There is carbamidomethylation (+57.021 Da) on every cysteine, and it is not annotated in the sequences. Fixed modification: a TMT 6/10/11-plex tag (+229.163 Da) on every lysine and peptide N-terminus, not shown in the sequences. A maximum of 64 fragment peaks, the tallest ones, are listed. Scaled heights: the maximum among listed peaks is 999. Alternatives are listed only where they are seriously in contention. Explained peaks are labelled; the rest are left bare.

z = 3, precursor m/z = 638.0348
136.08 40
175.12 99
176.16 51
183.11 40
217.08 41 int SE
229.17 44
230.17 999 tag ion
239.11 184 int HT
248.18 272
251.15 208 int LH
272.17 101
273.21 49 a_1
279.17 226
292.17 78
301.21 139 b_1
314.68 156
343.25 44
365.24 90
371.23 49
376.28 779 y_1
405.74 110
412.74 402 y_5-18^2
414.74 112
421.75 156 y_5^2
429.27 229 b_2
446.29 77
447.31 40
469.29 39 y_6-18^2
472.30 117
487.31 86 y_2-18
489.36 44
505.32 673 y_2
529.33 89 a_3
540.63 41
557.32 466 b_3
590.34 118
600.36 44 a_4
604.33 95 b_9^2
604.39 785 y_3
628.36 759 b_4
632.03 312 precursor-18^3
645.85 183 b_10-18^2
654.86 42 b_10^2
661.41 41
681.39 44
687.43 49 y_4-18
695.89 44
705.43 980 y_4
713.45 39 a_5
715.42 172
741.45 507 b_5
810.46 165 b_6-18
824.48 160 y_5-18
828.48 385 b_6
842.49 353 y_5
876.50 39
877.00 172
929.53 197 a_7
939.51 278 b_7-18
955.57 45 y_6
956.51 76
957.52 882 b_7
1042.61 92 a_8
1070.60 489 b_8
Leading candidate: AQQALSELHTVEK (99%)
Formula: C78[13C]8H144N20[15N]2O26
Calculated monoisotopic mass: 1911.0831 Da
Matched intensity: 82%
Bonds covered: 12 of 12
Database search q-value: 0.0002
Source protein: E3 ubiquitin-protein ligase UBR4 (UBR4, Q5T4S7)
Location: 1838-1850
Neutral mass: 1911.083 Da

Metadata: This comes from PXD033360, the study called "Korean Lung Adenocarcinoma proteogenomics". The analysed material came from Homo sapiens. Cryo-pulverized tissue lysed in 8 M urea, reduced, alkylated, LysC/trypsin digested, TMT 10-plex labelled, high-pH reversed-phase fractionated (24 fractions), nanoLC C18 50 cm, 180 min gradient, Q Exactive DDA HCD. Digestion enzyme: trypsin. Instrument: Q Exactive (fragmentation by HCD).